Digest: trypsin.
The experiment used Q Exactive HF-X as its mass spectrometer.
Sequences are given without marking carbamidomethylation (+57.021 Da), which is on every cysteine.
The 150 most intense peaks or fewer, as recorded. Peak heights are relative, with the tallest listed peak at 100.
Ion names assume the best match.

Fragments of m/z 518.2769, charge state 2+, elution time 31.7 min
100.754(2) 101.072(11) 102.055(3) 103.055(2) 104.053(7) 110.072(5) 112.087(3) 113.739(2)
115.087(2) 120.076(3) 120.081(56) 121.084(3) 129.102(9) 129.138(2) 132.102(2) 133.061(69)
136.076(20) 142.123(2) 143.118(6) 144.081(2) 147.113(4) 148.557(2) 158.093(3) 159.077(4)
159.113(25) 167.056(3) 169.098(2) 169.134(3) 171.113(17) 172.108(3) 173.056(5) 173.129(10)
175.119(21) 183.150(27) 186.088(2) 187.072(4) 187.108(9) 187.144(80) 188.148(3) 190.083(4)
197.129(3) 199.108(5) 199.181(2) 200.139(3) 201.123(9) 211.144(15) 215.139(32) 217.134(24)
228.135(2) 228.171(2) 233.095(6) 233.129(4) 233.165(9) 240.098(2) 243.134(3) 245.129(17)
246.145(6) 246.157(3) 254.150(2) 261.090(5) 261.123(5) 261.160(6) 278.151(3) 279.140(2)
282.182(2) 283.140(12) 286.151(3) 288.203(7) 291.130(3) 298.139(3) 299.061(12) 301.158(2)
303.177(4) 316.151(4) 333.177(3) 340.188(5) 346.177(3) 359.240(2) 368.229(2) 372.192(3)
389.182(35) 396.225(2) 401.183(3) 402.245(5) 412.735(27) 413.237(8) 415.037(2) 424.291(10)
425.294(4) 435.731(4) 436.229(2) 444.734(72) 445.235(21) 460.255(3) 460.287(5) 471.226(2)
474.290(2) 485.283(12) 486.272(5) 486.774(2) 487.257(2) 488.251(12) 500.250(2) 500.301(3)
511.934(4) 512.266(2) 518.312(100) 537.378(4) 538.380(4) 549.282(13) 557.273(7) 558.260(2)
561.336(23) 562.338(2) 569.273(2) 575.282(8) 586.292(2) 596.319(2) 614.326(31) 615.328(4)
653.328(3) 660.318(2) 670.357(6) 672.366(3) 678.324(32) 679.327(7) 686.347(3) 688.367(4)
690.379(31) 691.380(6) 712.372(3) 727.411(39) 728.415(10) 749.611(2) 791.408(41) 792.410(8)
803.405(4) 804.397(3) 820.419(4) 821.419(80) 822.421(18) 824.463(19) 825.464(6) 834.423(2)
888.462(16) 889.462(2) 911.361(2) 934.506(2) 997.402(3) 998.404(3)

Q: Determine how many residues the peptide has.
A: 9 residues in total.

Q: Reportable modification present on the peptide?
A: No, none.

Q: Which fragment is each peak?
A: 175.12: y1, 246.16: y2, 359.24: y3, 460.29: y4, 561.34: y5, 690.38: y6, 821.42: y7, 934.51: y8, 215.14: b2, 346.18: b3, 158.09: y1-NH3, 672.37: y6-H2O, 803.41: y7-H2O, 804.40: y7-NH3, 197.13: b2-H2O, 558.26: b5-H2O, 187.14: a2, 102.06: Imm-E, 104.05: Imm-M, 112.09: Imm-R-NH3, 188.15: a2 isotope, 562.34: y5 isotope, 691.38: y6 isotope, 822.42: y7 isotope

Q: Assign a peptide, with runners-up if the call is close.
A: TLMETTLAR
Estimated probability: 0.99

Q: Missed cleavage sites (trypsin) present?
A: None present.

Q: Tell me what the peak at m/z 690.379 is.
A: The signal at m/z 690.379 corresponds to y6, namely the last 6 residues (ETTLAR), charge 1+.

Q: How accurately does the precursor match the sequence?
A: m/z (calc) = 518.2788; error = -3.7 ppm.

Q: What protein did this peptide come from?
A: ATP-dependent Clp protease proteolytic subunit 2 (clpP2, P9WPC3, Mycobacterium tuberculosis), residues 162 to 170.